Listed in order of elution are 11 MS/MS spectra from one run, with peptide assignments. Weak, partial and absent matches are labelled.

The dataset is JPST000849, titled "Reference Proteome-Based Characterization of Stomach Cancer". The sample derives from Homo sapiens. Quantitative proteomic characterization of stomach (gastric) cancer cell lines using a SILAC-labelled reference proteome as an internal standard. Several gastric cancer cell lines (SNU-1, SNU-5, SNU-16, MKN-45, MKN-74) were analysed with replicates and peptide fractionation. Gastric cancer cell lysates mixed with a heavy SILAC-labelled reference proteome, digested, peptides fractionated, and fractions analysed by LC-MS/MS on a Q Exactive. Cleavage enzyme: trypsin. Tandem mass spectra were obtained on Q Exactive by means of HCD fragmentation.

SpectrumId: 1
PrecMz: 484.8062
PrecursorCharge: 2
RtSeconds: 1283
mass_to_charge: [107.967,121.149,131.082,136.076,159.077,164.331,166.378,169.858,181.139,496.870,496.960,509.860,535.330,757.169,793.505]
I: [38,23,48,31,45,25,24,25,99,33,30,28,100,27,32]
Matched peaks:
mz,ion
181.139,y1 +R(+6)
535.330,y5
159.077,b2 +SA
793.505,y7-NH3
131.082,a2
Putative peptide: SALR(+6)PSGLR(+6) (70%)

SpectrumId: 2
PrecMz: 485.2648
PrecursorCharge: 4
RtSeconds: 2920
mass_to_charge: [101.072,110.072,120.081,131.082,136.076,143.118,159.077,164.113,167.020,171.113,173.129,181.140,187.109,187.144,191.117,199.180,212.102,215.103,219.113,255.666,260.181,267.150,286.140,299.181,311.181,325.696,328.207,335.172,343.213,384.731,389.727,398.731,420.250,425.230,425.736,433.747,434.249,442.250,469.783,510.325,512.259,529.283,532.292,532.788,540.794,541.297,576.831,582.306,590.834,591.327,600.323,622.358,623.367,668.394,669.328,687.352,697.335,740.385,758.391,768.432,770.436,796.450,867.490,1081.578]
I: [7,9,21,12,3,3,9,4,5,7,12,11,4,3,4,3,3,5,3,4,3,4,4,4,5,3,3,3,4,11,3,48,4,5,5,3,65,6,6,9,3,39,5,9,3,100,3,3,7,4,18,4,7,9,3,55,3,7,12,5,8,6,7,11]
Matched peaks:
mz,ion
181.140,y1 +R(+6)
328.207,y2 +F
442.250,y3 +N
529.283,y4 +S
600.323,y5 +A
687.352,y6 +S
758.391,y7 +A
260.181,b2 +R(+6)P
510.325,b4 +LH
255.666,b4^2
299.181,b5^2 +S
668.394,b6 +A
796.450,b7 +Q
398.731,b7^2
867.490,b8 +A
434.249,b8^2
1081.578,b10 +VD
541.297,b10^2
590.834,b11^2 +V
164.113,y1-NH3
311.181,y2-NH3
425.230,y3-NH3
512.259,y4-NH3
582.306,y5-H2O
335.172,y6-H2O^2
740.385,y7-H2O
325.696,b6-H2O^2
389.727,b7-H2O^2
425.736,b8-NH3^2
532.292,b10-H2O^2
532.788,b10-NH3^2
131.082,SA-CO internal
143.118,AV-CO internal
159.077,SA internal
171.113,AV internal
187.109,VD-CO internal
215.103,VD internal
286.140,AVD internal
101.072,Q immonium
110.072,H immonium
120.081,F immonium
Putative peptide: R(+6)PLHSAQAVDVASASNFR(+6) (99%)
Modifications: a heavy SILAC label on R1 and a heavy SILAC label on R18 | Protein: Aminopeptidase B (RNPEP, Q9H4A4) | Residues: 15-32

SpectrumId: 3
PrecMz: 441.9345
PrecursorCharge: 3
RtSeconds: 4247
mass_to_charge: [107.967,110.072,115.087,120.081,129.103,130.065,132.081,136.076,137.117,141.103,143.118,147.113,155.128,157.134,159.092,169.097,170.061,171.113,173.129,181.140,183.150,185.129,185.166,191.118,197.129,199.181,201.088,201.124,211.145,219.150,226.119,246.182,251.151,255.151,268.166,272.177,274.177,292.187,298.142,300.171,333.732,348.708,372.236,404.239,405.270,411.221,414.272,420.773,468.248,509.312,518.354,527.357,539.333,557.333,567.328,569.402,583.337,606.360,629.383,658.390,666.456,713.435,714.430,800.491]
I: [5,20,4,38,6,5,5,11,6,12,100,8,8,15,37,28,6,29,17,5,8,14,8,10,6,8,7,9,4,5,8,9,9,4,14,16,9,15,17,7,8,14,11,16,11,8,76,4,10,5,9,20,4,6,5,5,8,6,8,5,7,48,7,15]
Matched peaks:
mz,ion
155.128,y1 +K(+8)
292.187,y2 +H
405.270,y3 +L
518.354,y4 +L
372.236,y6^2 +PQ
800.491,y7 +G
557.333,y10^2 +AEL
404.239,y11^3 +P
211.145,b2 +LP
411.221,b4 +AE
137.117,y1-H2O
274.177,y2-H2O
629.383,y5-NH3
183.150,a2
110.072,H immonium
Putative peptide: LPAELGPQLLHK(+8) (90%)
Modifications: a heavy SILAC label on K12 | Protein: COMM domain-containing protein 8 (COMMD8, Q9NX08) | Residues: 15-26

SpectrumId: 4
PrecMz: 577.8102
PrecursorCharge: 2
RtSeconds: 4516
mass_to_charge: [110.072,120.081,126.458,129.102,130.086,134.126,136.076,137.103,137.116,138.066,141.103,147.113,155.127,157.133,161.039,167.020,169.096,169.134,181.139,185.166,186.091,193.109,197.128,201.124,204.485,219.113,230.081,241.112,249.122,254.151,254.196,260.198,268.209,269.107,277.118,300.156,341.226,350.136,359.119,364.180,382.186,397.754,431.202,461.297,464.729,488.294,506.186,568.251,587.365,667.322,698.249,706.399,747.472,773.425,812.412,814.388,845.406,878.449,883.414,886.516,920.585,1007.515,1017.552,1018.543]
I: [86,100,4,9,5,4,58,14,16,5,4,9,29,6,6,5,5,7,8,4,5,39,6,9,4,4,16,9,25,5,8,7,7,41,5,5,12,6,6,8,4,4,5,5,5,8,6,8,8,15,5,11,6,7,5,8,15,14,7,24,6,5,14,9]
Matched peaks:
mz,ion
155.127,y1 +K(+8)
254.196,y2 +V
341.226,y3 +S
488.294,y4 +F
587.365,y5 +V
773.425,y7 +AD
886.516,y8 +L
1017.552,y9 +M
269.107,b2 +HM
382.186,b3 +L
568.251,b5 +AD
667.322,b6 +V
814.388,b7 +F
137.116,y1-H2O
364.180,b3-H2O
883.414,b8-H2O
241.112,a2
300.156,LAD internal
110.072,H immonium
120.081,F immonium
Putative peptide: HMLADVFSVK(+8) (99%)
Modifications: a heavy SILAC label on K10 | Protein: Translin-associated protein X (TSNAX, Q99598) | Residues: 270-279

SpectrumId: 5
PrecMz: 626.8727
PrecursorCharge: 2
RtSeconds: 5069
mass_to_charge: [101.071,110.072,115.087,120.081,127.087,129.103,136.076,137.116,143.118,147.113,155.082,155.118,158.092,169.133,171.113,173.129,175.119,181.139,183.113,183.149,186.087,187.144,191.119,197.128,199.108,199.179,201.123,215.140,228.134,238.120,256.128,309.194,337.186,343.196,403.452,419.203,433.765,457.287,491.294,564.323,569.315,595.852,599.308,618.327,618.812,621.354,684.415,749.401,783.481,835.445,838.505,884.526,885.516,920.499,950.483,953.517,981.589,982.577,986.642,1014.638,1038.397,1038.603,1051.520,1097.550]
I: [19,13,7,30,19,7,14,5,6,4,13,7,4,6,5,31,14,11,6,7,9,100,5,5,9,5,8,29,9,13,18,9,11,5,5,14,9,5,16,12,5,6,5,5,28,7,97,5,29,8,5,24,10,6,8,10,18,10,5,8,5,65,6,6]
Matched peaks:
mz,ion
181.139,y1 +R(+6)
457.287,y3 +LY
684.415,y6 +GGL
783.481,y7 +V
884.526,y8 +T
981.589,y9 +P
491.294,y9^2
1038.603,y10 +G
215.140,b2 +TL
433.765,y8-H2O^2
197.128,b2-H2O
187.144,a2
127.087,GP-CO internal
143.118,LG-CO internal
155.082,GP internal
171.113,LG internal
173.129,TV-CO internal
183.113,TV-H2O internal
199.108,PT internal
201.123,TV internal
228.134,GGL internal
238.120,GPT-H2O internal
256.128,GPT internal
136.076,Y immonium
Putative peptide: TLGPTVGGLLYR(+6) (99%)
Modifications: a heavy SILAC label on R12 | Protein: Solute carrier family 67 member A1 (SLC67A1, Q96BI1) | Residues: 378-389

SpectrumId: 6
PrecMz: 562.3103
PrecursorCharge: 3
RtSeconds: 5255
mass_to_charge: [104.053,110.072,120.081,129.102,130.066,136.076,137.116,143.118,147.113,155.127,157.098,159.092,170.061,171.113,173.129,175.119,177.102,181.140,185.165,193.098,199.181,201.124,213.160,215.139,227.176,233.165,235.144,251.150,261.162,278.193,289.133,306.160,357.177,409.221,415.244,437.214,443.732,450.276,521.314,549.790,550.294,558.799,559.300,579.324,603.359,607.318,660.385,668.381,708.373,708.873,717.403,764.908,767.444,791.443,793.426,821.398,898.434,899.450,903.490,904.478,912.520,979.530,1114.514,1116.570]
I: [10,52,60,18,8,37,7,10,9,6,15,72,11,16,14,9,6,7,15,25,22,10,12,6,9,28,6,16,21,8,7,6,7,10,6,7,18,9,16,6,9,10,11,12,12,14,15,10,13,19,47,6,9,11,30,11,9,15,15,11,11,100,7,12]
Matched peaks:
mz,ion
181.140,y1 +R(+6)
278.193,y2 +P
175.119,y3^2 +A
450.276,y4 +T
521.314,y5 +A
261.162,y5^2
668.381,y6 +F
767.444,y7 +V
979.530,y9 +PD
558.799,y10^2 +H
708.373,y13^2 +ADL
764.908,y14^2 +L
793.426,y15^2 +G
157.098,b2 +VG
549.790,y10-H2O^2
129.102,a2
357.177,GLAD internal
437.214,ADLH internal
110.072,H immonium
120.081,F immonium
559.300,y10^2 iso1
708.873,y13^2 iso1
Putative peptide: VGLADLHPDVFATAPR(+6) (99%)
Modifications: a heavy SILAC label on R16 | Protein: Large ribosomal subunit protein uL4m (MRPL4, Q9BYD3) | Residues: 77-92

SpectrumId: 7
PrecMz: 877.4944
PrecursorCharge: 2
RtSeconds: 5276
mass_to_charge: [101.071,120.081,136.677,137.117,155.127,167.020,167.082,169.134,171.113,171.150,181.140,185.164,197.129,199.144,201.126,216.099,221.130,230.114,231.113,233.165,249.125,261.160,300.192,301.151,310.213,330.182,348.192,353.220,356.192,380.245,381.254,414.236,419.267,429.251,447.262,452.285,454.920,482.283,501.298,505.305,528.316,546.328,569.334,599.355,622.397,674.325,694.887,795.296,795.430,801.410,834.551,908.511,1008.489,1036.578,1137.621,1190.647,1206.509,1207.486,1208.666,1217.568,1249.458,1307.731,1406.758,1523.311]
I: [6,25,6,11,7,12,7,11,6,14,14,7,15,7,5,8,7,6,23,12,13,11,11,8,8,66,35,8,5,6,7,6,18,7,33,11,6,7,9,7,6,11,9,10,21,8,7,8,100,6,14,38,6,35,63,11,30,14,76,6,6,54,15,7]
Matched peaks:
mz,ion
181.140,y1 +R(+6)
381.254,y3 +SL
569.334,y5 +ST
795.430,y7 +PE
908.511,y8 +L
1036.578,y9 +Q
1137.621,y10 +T
1208.666,y11 +A
1307.731,y12 +V
249.125,b2 +FT
348.192,b3 +V
447.262,b4 +V
546.328,b5 +V
1190.647,y11-H2O
694.887,y13-H2O^2
231.113,b2-H2O
330.182,b3-H2O
429.251,b4-H2O
528.316,b5-H2O
599.355,b6-H2O
221.130,a2
419.267,a4
171.113,VA internal
171.150,VV-CO internal
199.144,VV internal
201.126,TV internal
230.114,TQ internal
300.192,TVV internal
301.151,ATQ internal
414.236,ATQL internal
101.071,Q immonium
120.081,F immonium
Putative peptide: FTVVVATQLPESTSLR(+6) (99%)
Modifications: a heavy SILAC label on R16 | Protein: NEDD8-activating enzyme E1 regulatory subunit (NAE1, Q13564) | Residues: 123-138

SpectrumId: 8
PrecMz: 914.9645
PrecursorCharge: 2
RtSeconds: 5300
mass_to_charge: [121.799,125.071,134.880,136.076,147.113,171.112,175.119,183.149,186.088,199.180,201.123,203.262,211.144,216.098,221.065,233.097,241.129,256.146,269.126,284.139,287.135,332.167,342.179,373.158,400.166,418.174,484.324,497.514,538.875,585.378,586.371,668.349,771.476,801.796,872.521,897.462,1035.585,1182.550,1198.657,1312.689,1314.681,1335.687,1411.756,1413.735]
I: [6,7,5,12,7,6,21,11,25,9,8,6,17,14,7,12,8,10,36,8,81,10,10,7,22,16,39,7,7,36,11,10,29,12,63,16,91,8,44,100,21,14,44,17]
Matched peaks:
mz,ion
175.119,y1 +R
484.324,y4 +PVL
585.378,y5 +T
771.476,y7 +SV
872.521,y8 +T
1035.585,y9 +Y
1198.657,y10 +Y
1312.689,y11 +N
1411.756,y12 +V
186.088,b2 +AN
287.135,b3 +T
418.174,b4 +M
269.126,b3-H2O
400.166,b4-H2O
201.123,VT internal
216.098,NT internal
233.097,TM internal
136.076,Y immonium
Putative peptide: ANTMVNYYTSVTPVLR (99%)
Modifications: none | Protein: Polypyrimidine tract-binding protein 1 (PTBP1, P26599) | Residues: 107-122

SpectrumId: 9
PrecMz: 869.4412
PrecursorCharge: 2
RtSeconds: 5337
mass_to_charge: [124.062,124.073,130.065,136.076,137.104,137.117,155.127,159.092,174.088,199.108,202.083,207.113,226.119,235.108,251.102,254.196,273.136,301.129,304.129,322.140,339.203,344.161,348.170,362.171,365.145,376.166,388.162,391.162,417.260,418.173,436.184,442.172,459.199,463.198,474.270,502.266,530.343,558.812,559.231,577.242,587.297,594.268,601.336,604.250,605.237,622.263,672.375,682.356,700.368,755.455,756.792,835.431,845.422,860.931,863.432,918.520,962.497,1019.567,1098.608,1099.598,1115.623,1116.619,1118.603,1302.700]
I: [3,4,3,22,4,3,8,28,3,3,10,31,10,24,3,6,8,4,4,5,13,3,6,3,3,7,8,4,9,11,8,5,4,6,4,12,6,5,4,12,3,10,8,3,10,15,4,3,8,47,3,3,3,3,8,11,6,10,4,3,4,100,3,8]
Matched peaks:
mz,ion
155.127,y1 +K(+8)
254.196,y2 +V
417.260,y3 +Y
530.343,y4 +L
755.455,y6 +PQ
918.520,y7 +Y
1019.567,y8 +T
1116.619,y9 +P
558.812,y9^2
1302.700,y10 +W
235.108,b2 +AY
322.140,b3 +S
436.184,b4 +N
622.263,b5 +W
137.117,y1-H2O
1098.608,y9-H2O
1099.598,y9-NH3
700.368,y11-NH3^2
304.129,b3-H2O
418.173,b4-H2O
604.250,b5-H2O
605.237,b5-NH3
207.113,a2
594.268,a5
860.931,parent-NH3^2
174.088,SN-CO internal
199.108,PT internal
202.083,SN internal
226.119,PQ internal
251.102,YS internal
273.136,NW-CO internal
301.129,NW internal
339.203,PQL internal
344.161,PTY-H2O internal
362.171,PTY internal
365.145,YSN internal
388.162,SNW internal
502.266,YPQL internal
601.336,PQLYV internal
136.076,Y immonium
159.092,W immonium
Putative peptide: AYSNWPTYPQLYVK(+8) (99%)
Modifications: a heavy SILAC label on K14 | Protein: Glutaredoxin-3 (GLRX3, O76003) | Residues: 295-308

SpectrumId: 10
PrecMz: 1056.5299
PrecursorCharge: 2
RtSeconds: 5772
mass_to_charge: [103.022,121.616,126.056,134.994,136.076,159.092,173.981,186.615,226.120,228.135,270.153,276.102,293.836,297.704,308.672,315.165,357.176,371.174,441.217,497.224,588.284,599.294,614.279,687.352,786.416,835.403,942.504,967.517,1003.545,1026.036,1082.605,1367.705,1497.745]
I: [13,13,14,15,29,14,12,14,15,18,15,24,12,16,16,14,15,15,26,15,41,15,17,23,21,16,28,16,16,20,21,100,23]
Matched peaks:
mz,ion
270.153,y2 +DK(+8)
441.217,y4 +GN
588.284,y5 +F
687.352,y6 +V
786.416,y7 +V
942.504,y9 +GV
1367.705,y13
276.102,b3 +GMS
371.174,b4-H2O
599.294,b6-NH3
228.135,LN internal
315.165,SLN internal
357.176,NLE internal
Putative peptide: GMSLNLEPDNVGVVVFGNDK(+8) (90%)
Modifications: a heavy SILAC label on K20 | Protein: ATP synthase F(1) complex subunit alpha, mitochondrial (ATP5F1A, P25705) | Residues: 104-123

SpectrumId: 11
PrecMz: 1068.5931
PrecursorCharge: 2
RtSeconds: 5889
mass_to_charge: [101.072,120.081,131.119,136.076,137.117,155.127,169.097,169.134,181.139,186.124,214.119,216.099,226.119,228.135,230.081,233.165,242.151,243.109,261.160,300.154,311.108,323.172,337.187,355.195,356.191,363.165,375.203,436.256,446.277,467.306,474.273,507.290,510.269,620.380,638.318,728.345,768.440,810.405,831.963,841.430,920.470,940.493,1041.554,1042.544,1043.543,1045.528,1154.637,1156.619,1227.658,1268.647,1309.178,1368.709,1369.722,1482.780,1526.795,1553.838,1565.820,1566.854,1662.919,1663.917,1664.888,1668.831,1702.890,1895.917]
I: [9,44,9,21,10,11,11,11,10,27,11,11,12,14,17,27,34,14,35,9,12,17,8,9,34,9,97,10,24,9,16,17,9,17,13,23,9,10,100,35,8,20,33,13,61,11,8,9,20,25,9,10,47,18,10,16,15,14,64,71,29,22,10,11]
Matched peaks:
mz,ion
155.127,y1 +K(+8)
1043.543,y8
1156.619,y9 +L
1227.658,y10 +A
1662.919,y14
831.963,y14^2
261.160,b2 +FI
375.203,b3 +N
474.273,b4 +V
137.117,y1-H2O
233.165,a2
446.277,a4
323.172,PPQ internal
436.256,PPQI internal
507.290,PPQIA internal
620.380,PPQIAL internal
101.072,Q immonium
120.081,F immonium
136.076,Y immonium
1663.917,y14 iso1
Putative peptide: FINVPPQIALPMYQQLQK(+8) (90%)
Modifications: a heavy SILAC label on K18 | Protein: BRCA2 and CDKN1A-interacting protein (BCCIP, Q9P287) | Residues: 184-201